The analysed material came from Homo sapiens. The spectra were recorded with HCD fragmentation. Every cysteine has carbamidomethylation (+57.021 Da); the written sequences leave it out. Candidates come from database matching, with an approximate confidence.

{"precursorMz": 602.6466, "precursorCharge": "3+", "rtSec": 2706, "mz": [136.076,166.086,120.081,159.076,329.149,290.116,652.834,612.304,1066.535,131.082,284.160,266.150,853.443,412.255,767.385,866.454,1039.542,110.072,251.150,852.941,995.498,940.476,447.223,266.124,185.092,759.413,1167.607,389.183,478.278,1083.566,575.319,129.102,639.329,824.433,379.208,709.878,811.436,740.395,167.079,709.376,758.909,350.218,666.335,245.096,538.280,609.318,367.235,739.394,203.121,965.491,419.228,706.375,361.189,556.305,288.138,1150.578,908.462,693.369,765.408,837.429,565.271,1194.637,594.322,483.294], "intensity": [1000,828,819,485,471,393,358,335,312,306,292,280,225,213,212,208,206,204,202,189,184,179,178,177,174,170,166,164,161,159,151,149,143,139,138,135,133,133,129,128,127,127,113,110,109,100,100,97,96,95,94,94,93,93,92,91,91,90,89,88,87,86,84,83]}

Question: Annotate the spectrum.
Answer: y1 +F (166.086) | y2 +Y (329.149) | y5 +PSV (612.304) | y6 +K (740.395) | y7 +A (811.436) | y8 +E (940.476) | y9 +V (1039.542) | y10 +Q (1167.607) | y11 2+ +H (652.834) | y12 2+ +I (709.376) | y13 2+ +V (758.909) | y14 2+ +M (824.433) | y15 2+ +G (852.941) | b2 +TG (159.076) | b3 +M (290.116) | b4 +V (389.183) | b6 +IH (639.329) | b7 +Q (767.385) | b8 +V (866.454) | b9 +E (995.498) | b10 +A (1066.535) | b11 +K (1194.637) | b14 2+ +PSV (739.394) | y10-NH3 (1150.578) | a2 (131.082) | a4 (361.189) | int PS-H2O (167.079) | int PS (185.092) | int IH (251.150) | int HQ (266.124) | int PSV-H2O (266.150) | int PSV (284.160) | int GMV (288.138) | int VIH (350.218) | int IHQ (379.208) | int KPSV (412.255) | int PSVY (447.223) | int VIHQ (478.278) | imm(H) (110.072) | imm(F) (120.081) | imm(Y) (136.076) | y12 2+ isotope (709.878) | y13 2+ isotope (759.413) | y15 2+ isotope (853.443)

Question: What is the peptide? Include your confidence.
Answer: {"TGMVIHQVEAKPSVYF": "almost certain, 99%"}